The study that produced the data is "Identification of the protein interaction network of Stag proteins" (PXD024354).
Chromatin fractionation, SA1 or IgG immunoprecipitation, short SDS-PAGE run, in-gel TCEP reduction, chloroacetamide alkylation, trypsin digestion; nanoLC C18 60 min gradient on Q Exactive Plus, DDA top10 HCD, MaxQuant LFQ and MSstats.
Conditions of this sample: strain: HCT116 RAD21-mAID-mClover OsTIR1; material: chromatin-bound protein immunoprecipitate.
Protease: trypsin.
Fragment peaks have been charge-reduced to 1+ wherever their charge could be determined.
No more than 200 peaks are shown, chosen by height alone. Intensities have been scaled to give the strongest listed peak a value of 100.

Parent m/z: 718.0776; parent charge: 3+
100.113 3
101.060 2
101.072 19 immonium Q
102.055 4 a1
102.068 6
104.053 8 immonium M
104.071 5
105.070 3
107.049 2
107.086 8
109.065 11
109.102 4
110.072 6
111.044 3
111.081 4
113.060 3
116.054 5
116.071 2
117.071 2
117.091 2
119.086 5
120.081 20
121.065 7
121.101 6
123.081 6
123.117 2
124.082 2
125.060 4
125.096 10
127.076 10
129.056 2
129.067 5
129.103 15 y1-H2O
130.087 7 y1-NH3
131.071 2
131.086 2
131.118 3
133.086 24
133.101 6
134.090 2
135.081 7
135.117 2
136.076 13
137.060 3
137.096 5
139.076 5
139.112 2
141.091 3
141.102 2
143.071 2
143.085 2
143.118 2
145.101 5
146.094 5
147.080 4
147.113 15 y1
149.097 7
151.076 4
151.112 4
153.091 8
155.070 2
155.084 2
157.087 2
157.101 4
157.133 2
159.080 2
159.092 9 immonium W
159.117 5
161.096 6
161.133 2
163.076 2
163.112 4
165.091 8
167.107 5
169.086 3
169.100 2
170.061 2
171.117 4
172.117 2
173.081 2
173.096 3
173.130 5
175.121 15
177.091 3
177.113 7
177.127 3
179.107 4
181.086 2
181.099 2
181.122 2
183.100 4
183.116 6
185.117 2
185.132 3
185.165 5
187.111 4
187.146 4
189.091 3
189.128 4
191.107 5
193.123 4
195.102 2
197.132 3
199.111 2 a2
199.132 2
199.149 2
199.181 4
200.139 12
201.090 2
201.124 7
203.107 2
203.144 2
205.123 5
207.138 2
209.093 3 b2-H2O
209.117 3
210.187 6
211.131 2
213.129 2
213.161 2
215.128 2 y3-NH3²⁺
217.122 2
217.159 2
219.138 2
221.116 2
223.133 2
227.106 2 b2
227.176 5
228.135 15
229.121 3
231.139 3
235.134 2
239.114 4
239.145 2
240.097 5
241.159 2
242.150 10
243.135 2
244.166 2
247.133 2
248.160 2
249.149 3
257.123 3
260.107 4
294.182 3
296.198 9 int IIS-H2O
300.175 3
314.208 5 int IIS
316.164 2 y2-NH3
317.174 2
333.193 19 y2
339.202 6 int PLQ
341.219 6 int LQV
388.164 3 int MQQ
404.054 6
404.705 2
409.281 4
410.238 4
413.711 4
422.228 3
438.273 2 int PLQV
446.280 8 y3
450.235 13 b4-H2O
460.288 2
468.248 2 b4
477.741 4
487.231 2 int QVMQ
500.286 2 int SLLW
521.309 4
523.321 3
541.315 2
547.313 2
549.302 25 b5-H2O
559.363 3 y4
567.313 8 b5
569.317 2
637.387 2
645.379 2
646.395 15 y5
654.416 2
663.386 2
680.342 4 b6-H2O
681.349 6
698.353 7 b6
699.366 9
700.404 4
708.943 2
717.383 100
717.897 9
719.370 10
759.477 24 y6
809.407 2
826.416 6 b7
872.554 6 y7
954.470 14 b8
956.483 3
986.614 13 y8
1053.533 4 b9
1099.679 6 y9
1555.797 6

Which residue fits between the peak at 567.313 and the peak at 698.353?
Difference 131.040, in line with methionine (M) (residue mass 131.040).

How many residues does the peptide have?
A total of 18 residues.

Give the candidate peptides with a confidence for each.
{"EPLQVMQQVLNIISLLWK": 0.99}

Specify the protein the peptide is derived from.
Testis-expressed protein 10 (TEX10, Q9NXF1), residues 351 to 368.

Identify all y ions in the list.
y1, y2, y3, y4, y5, y6, y7, y8 and y9.